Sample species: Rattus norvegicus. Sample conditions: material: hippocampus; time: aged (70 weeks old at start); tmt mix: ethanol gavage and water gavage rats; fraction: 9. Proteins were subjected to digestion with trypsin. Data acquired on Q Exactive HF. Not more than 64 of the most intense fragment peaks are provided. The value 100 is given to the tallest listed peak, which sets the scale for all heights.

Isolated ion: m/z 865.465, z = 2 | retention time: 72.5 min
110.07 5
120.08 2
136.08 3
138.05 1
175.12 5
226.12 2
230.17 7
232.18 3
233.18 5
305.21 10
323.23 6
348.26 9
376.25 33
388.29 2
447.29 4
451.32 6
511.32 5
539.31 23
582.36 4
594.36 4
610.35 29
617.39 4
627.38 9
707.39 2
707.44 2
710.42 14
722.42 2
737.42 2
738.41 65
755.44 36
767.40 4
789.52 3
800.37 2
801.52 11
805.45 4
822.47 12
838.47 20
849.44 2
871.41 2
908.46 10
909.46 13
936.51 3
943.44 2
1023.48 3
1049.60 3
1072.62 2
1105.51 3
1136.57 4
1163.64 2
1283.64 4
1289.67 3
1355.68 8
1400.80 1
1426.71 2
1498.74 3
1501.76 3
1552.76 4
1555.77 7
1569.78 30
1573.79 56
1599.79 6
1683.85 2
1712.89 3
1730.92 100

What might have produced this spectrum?
(+304.21)-AAFIDNLNQYTR (near certain)

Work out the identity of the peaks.
175.12  y1+
908.46  y7+
1023.48  y8+
1136.57  y9+
1283.64  y10+
376.25  b1+
447.29  b2+
594.36  b3+
707.44  b4+
822.47  b5+
936.51  b6+
1049.60  b7+
1163.64  b8+
348.26  a1+
120.08  F immonium
136.08  Y immonium
305.21  whole tag